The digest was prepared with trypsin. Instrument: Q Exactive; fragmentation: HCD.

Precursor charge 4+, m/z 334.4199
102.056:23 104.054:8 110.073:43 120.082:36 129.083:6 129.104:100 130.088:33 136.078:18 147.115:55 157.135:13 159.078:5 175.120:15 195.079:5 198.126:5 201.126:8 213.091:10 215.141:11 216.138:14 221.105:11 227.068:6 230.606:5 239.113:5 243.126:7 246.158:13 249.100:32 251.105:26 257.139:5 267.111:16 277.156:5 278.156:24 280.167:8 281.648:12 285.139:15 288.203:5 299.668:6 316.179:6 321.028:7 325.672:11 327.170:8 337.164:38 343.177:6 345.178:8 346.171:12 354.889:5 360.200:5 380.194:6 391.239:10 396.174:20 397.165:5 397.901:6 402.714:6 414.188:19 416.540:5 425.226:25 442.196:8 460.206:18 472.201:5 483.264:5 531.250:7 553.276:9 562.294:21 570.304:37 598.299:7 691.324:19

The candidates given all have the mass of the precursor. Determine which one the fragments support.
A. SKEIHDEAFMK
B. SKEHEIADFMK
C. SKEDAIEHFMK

C
Match counts for b and y ions: 6 for A, 6 for B and 13 for C.

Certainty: confident, 99%
Explained peaks:
- 129.10: y1-H2O
- 147.12: y1
- 110.07: imm(H)
- 337.16: y5-H2O²⁺
- 120.08: imm(F)
- 130.09: y1-NH3
- 249.10: int. EH-H2O
- 425.23: y3
- 278.16: y2
- 102.06: imm(E)
- 562.29: y4
- 691.32: y5
- 460.21: b4
- 267.11: int. EH
- 285.14: int. HF
- 216.14: b2
- 346.17: y5²⁺
- 281.65: y4²⁺
- 442.20: b4-H2O
- 104.05: imm(M)
- 327.17: b3-H2O
- 345.18: b3
- 531.25: b5
- 402.71: y6²⁺
- 380.19: int. IEH
- 230.61: b4²⁺
- 198.13: b2-H2O
- 416.54: y10³⁺